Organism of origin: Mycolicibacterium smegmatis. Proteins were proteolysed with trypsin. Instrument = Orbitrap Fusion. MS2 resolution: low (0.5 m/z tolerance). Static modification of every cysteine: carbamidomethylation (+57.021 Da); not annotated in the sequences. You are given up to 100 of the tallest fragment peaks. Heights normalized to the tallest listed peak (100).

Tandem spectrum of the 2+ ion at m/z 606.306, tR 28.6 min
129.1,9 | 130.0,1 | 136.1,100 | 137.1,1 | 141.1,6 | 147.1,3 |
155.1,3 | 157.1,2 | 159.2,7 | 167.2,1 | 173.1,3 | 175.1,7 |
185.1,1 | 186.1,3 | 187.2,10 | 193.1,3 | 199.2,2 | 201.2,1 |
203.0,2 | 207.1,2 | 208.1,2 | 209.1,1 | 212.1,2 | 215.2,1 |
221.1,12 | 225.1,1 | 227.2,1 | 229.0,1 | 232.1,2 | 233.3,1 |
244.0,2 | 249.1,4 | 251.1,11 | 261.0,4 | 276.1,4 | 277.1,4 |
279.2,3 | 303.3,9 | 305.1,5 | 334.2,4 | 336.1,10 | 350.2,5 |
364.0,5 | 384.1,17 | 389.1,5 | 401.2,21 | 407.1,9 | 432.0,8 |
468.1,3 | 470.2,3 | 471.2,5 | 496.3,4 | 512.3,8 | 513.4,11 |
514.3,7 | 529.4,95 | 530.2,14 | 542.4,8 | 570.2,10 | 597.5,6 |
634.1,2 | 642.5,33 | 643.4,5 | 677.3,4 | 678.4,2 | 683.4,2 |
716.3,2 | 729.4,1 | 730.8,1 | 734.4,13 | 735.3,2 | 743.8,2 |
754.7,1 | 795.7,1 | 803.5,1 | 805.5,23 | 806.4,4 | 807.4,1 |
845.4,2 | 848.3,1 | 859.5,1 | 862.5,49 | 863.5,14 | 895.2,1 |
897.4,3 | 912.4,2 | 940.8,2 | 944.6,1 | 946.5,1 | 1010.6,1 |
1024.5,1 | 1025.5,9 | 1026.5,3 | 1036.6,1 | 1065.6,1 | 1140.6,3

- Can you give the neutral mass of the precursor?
  1210.597 Da. Working: subtract the proton mass 1.00728 from the m/z, then multiply by 2.

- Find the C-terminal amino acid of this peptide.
  K (lysine).

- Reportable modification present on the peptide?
  No, there is none to report.

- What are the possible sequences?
  ADYGYIPERK
Confidence: high

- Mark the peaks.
  m/z 147.1: y1
m/z 303.3: y2
m/z 529.4: y4
m/z 642.5: y5
m/z 805.5: y6
m/z 862.5: y7
m/z 1025.5: y8
m/z 513.4: y8^2+
m/z 1140.6: y9
m/z 187.2: b2
m/z 350.2: b3
m/z 407.1: b4
m/z 570.2: b5
m/z 129.1: y1-H2O
m/z 512.3: y4-NH3
m/z 389.1: b4-H2O
m/z 159.2: a2
m/z 432.0: y7^2+ or y3
m/z 597.5: precursor-H2O^2+
m/z 136.1: imm. Y
m/z 530.2: y4 isotope
m/z 643.4: y5 isotope
m/z 806.4: y6 isotope
m/z 863.5: y7 isotope
m/z 1026.5: y8 isotope

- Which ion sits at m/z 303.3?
  It is y2 at m/z 303.3: the last 2 residues (RK), charge 1+.

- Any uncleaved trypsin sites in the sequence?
  Cleavage was missed after R9, for a total of 1.

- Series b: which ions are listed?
  b2, b3, b4 and b5.